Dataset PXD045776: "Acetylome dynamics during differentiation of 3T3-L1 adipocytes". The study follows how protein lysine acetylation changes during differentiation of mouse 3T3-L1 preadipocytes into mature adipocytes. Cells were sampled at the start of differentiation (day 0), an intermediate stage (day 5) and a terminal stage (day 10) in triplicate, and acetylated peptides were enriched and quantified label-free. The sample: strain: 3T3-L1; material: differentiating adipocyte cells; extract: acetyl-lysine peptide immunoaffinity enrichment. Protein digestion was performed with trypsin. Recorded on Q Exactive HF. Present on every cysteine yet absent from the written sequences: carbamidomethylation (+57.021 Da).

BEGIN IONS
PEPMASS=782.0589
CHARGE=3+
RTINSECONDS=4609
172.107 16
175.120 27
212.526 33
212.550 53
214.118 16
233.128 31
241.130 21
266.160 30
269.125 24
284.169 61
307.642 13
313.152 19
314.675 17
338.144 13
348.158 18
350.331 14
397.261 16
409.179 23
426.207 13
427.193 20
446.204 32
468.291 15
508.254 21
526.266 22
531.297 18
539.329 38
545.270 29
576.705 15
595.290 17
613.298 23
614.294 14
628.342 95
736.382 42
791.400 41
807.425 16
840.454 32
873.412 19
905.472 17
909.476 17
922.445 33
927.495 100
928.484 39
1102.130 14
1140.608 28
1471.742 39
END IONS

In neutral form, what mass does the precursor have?
That works out to 2343.155 Da: (m/z − 1.00728) × 3.

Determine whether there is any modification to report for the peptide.
No, there is none to report.

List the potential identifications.
GGPGSAVSPYPSFNVSSDVAALHK
Reliability: almost certain, 99%

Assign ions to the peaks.
214.12 [int. NV], 241.13 [a4], 266.16 [y2-H2O], 269.13 [b4], 284.17 [y2], 313.15 [int. PGSA], 338.14 [b5-H2O], 348.16 [int. SPY], 397.26 [y3], 409.18 [b6-H2O], 427.19 [b6], 446.20 [int. PSFN], 468.29 [y4], 508.25 [b7-H2O], 526.27 [b7], 539.33 [y5], 545.27 [int. PSFNV], 595.29 [b8-H2O], 613.30 [b8], 736.38 [y14++], 840.45 [y8], 873.41 [b10], 909.48 [y9-H2O], 927.50 [y9], 1140.61 [y11], 1471.74 [y14]

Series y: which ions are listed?
y2, y3, y4, y5, y8, y9, y11 and y14.

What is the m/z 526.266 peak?
That's b7 at m/z 526.266, in other words the first 7 residues (GGPGSAV), charge 1+.

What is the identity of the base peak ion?
The annotation at m/z 927.495 is y9, which stands for the last 9 residues (SSDVAALHK), charge 1+.